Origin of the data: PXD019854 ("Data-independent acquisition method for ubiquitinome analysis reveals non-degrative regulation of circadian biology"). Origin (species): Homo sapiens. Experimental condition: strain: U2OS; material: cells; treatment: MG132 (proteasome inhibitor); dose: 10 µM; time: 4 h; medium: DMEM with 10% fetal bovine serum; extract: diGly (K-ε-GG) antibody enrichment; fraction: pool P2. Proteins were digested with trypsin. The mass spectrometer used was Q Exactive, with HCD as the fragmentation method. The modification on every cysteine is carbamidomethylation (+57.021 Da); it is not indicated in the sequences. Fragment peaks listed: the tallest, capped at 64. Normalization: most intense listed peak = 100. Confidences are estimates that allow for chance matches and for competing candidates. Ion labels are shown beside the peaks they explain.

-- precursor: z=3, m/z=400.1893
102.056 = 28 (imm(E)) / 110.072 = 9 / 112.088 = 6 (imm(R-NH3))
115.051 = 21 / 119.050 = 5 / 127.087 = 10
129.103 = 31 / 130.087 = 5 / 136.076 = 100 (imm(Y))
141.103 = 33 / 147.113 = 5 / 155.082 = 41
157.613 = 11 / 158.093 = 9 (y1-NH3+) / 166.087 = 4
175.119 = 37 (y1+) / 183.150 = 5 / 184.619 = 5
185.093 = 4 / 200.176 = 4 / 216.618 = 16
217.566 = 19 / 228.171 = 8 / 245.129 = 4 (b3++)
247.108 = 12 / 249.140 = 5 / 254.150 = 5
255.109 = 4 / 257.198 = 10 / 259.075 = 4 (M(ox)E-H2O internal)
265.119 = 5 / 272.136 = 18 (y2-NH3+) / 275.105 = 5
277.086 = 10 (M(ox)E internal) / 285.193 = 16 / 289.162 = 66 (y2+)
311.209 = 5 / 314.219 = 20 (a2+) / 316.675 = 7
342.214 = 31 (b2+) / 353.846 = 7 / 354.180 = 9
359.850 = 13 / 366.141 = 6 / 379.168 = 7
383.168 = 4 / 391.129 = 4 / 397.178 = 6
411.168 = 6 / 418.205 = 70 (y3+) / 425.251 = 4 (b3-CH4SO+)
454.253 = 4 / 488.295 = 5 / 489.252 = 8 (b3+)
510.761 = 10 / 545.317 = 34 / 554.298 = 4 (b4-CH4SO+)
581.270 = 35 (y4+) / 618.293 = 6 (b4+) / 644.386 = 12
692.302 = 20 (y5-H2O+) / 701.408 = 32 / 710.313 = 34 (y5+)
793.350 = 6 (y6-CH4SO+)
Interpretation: K(gg)VM(ox)EYENR (99%)
Elemental formula: C49H79N15O18S
Theoretical neutral mass: 1197.5448 Da
Precursor error: +1.0 ppm
Matched intensity: 53%
Backbone bonds with an ion: 6 of 7
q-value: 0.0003
From protein: Calcium uptake protein 1, mitochondrial (MICU1, Q9BPX6)
Position in protein: 110-117
Species: Homo sapiens
Precursor neutral mass: 1197.546 Da
Residues the ladder does not order: K1-V2